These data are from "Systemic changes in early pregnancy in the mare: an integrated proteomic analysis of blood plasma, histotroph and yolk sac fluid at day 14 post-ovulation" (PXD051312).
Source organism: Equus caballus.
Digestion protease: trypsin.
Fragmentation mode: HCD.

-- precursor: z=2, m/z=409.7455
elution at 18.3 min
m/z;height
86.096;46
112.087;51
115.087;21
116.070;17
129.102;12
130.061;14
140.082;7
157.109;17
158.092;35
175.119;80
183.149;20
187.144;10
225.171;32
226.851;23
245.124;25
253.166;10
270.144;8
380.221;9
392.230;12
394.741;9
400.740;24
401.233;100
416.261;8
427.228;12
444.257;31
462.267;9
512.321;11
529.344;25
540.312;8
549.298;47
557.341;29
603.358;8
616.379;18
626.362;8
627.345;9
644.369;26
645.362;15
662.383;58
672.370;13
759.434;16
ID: RLSSLSR
Conf.: firm, 99%
Cleavages seen: 6 of 6
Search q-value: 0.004
Source protein: Coagulation factor XII (F12, F7DGR1)
Organism: Equus caballus
Measured neutral mass: 817.476 Da
Fragment assignments: 86.096 -> imm L/I, 112.087 -> imm R-NH3, 157.109 -> y1-H2O+, 158.092 -> y1-NH3+, 175.119 -> y1+, 245.124 -> y2-NH3+, 253.166 -> b2-NH3+, 400.740 -> precursor-H2O++, 401.233 -> precursor-NH3++, 416.261 -> a4+, 427.228 -> b4-NH3+, 444.257 -> b4+, 462.267 -> y4+, 529.344 -> a5+, 540.312 -> b5-NH3+, 549.298 -> y5+, 557.341 -> b5+, 616.379 -> a6+, 626.362 -> b6-H2O+, 627.345 -> b6-NH3+, 644.369 -> b6+, 645.362 -> y6-NH3+, 662.383 -> y6+